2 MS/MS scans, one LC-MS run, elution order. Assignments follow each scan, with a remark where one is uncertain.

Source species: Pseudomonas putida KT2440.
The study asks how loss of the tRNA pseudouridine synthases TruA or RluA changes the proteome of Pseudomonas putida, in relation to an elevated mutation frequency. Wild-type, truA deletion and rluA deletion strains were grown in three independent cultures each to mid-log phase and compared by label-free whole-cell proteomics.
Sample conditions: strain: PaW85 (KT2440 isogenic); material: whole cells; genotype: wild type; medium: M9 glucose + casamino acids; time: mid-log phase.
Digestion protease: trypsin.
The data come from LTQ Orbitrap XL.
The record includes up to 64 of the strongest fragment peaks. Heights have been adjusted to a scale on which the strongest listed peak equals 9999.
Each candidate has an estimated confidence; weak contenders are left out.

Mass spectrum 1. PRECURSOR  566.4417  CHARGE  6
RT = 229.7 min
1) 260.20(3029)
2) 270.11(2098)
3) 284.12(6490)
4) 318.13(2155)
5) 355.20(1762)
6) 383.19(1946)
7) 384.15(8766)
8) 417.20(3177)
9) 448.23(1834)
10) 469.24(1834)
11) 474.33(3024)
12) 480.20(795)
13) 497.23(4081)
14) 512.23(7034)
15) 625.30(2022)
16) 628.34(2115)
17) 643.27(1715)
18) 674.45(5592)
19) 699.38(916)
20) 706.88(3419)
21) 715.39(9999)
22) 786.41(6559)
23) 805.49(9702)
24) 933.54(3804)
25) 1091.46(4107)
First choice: TTDVTGNC(cam)ELPEGVEMVMPGDNIQMTVTLIK picked at isotope +1
Chance of being right: 0.90
Other contenders: -
PTMs: carbamidomethylation on C8
Molecular formula: C142H238N36O51S4
Backbone bonds with an ion: 9 of 30
Annotation:
1) 260.20(3029) [y2]
2) 270.11(2098) [PGD internal]
3) 284.12(6490) [PEG internal]
4) 318.13(2155) [b3]
5) 355.20(1762) [none]
6) 383.19(1946) [PEGV internal]
7) 384.15(8766) [PGDN internal]
8) 417.20(3177) [b4]
9) 448.23(1834) [none]
10) 469.24(1834) [none]
11) 474.33(3024) [y4]
12) 480.20(795) [none]
13) 497.23(4081) [PGDNI internal]
14) 512.23(7034) [PEGVE internal]
15) 625.30(2022) [none]
16) 628.34(2115) [none]
17) 643.27(1715) [PEGVEM internal]
18) 674.45(5592) [y6]
19) 699.38(916) [none]
20) 706.88(3419) [y13-NH3 2+]
21) 715.39(9999) [y13 2+]
22) 786.41(6559) [none]
23) 805.49(9702) [y7]
24) 933.54(3804) [y8]
25) 1091.46(4107) [b10]

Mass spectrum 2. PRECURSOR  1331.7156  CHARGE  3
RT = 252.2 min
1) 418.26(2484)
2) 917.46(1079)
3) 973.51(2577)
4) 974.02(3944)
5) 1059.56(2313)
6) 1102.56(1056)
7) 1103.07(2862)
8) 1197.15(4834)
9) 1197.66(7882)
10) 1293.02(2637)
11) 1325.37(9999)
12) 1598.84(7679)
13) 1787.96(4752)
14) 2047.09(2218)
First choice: DALIRDKISTGNWQPHLGNSPSLFVNAATWGLLLTGK picked at isotope +2
Chance of being right: 0.55
Other contenders: none of these 0.45
Annotation:
1) 418.26(2484) [y4]
2) 917.46(1079) [none]
3) 973.51(2577) [b17 2+]
4) 974.02(3944) [b17 2+ 13C]
5) 1059.56(2313) [none]
6) 1102.56(1056) [b20 2+]
7) 1103.07(2862) [b20 2+ 13C]
8) 1197.15(4834) [y23 2+]
9) 1197.66(7882) [y23 2+ 13C]
10) 1293.02(2637) [none]
11) 1325.37(9999) [precursor-NH3 3+]
12) 1598.84(7679) [b14]
13) 1787.96(4752) [none]
14) 2047.09(2218) [none]